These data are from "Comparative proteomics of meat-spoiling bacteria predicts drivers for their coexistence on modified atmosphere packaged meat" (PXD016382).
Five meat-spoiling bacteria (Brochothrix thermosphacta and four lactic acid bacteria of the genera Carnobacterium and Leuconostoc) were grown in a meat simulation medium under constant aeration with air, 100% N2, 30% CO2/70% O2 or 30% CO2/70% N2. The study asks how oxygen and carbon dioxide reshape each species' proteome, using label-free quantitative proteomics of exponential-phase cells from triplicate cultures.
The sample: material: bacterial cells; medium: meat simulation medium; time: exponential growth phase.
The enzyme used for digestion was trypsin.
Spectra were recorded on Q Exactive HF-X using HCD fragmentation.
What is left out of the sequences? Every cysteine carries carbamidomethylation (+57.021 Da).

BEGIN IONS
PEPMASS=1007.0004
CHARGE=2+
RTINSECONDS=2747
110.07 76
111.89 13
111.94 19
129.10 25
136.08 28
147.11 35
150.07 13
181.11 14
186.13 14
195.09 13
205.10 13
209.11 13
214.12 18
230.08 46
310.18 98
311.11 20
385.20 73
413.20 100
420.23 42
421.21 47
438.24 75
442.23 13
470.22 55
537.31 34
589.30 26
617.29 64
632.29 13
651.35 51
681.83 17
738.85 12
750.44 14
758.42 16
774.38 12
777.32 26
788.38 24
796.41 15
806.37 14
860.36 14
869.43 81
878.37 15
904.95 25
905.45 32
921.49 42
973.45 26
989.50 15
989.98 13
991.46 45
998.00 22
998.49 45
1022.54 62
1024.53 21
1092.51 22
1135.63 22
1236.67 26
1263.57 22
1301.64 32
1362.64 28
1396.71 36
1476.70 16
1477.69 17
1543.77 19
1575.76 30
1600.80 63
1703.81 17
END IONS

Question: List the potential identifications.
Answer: GFAHGFCTITGNVNVQYK
Conf.: high, 99%
Next best: none close

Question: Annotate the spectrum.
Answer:
110.07,Imm-H
129.10,y1-H2O
136.08,Imm-Y
147.11,y1
181.11,int(AH-CO)
186.13,int(NV-CO)
195.09,int(HG)
205.10,b2
209.11,int(AH)
214.12,int(NV)
310.18,y2
385.20,a4
413.20,b4
420.23,y3-H2O
421.21,y3-NH3
438.24,y3
442.23,a5
470.22,b5
537.31,y4
589.30,a6
617.29,b6
632.29,b12++
651.35,y5
681.83,b13++
738.85,b14++
777.32,b7
788.38,b15++
860.36,b8-H2O
869.43,y15++
878.37,b8
904.95,y16++
905.45,y16++ iso1
921.49,y8
973.45,b9-H2O
991.46,b9
998.00,prec-H2O++
998.49,prec-NH3++
1022.54,y9
1092.51,b10
1135.63,y10
1236.67,y11
1263.57,b12
1362.64,b13
1396.71,y12
1476.70,b14
1477.69,b14 iso1
1543.77,y13
1575.76,b15
1600.80,y14
1703.81,b16